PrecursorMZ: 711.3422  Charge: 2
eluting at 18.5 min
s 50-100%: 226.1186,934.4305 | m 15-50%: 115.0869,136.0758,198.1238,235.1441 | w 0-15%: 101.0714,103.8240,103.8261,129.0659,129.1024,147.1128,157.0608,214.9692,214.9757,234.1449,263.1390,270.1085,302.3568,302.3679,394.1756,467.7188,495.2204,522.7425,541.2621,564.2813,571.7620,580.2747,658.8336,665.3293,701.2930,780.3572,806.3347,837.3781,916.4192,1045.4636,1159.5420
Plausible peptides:
* VYPQPGDTGIC(cam)SK, 99%
PTMs: carbamidomethylation on C11 | Calculated mass: 1420.6657 Da | Precursor error: +2.9 ppm | Explained intensity: 89% | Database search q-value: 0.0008 | Order not fixed by the main ion series: V1-Y2, P3-Q4, G9-I10
Identified fragments:
Q immonium: 101.0714
y1-H2O: 129.1024
Y immonium: 136.0758
y1: 147.1128
internal-PQ-CO: 198.1238
internal-PQ: 226.1186
y2: 234.1449
a2: 235.1441
b2: 263.1390
internal-PGD: 270.1085
y3: 394.1756
y9++: 467.7188
internal-PQPGD: 495.2204
y10-H2O++: 522.7425
internal-PGDTGI: 541.2621
y5: 564.2813
y11-NH3++: 571.7620
y11++: 580.2747
y6: 665.3293
y7: 780.3572
y8: 837.3781
y9-H2O: 916.4192
y9: 934.4305
y10-NH3: 1045.4636
y11: 1159.5420

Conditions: The material is from Legionella pneumophila. Sucrose gradient membrane fractionation into 12 fractions, optional 8 M urea extraction, SDS-PAGE, in-gel trypsin/chymotrypsin digestion; Easy-nLC 1200 reversed phase 57 or 87 min gradient, Q Exactive HF data-dependent HCD. Peptides were produced with trypsin as the protease. Fragmentation used: HCD.